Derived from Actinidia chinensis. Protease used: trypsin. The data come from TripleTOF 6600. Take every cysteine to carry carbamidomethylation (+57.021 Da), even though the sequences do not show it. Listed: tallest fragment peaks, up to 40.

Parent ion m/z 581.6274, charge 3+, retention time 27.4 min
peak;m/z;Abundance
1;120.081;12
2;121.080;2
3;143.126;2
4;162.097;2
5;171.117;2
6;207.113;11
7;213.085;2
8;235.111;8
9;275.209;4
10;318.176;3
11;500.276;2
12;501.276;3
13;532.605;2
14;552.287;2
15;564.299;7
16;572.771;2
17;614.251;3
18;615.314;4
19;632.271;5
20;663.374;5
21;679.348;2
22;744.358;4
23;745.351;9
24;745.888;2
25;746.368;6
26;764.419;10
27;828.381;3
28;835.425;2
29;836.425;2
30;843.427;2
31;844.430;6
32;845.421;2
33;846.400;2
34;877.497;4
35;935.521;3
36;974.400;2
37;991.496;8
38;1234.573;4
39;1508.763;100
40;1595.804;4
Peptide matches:
  FSPDGNTFITVSSDKK | 0.90
Formula: C77H119N19O27
Calculated mass: 1741.8523 Da
Precursor mass error: +4.6 ppm
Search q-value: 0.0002
Order not fixed by the main ion series: P3-F8, S12-D14
Labelled peaks:
1508.763 → y14
120.081 → immonium F
207.113 → a2
764.419 → y7
235.111 → b2
564.299 → y5
746.368 → y14-NH3++
632.271 → internal PDGNTF
663.374 → y6
275.209 → y2
1595.804 → y15
877.497 → y8
532.605 → y15+++
745.888 → y14-H2O++